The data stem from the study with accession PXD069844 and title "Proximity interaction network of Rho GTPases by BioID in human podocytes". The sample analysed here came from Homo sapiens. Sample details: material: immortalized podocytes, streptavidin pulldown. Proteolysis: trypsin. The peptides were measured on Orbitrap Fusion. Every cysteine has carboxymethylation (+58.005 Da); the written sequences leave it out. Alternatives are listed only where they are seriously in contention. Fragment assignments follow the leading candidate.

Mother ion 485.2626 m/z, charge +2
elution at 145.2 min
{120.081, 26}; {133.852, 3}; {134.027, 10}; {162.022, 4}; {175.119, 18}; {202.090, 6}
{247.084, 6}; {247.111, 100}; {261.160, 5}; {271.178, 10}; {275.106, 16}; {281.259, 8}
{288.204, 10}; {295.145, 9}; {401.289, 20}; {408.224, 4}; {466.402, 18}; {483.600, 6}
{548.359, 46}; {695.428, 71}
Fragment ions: 120.081 is Imm-F, 134.027 is a1, 175.119 is y1, 247.111 is a2, 261.160 is internal LF, 271.178 is y2-17, 275.106 is b2, 288.204 is y2, 295.145 is internal FF, 401.289 is y3, 548.359 is y4, 695.428 is y5
Candidate: CLFFLLR, probability 99%
PTMs: only the fixed ones
Elemental formula: C47H72N10O10S
Theoretical neutral mass: 968.5154 Da
Bond coverage: 5 of 6
Protein's organism: Homo sapiens
Observed mass: 968.511 Da
Order taken from the database: C1-L2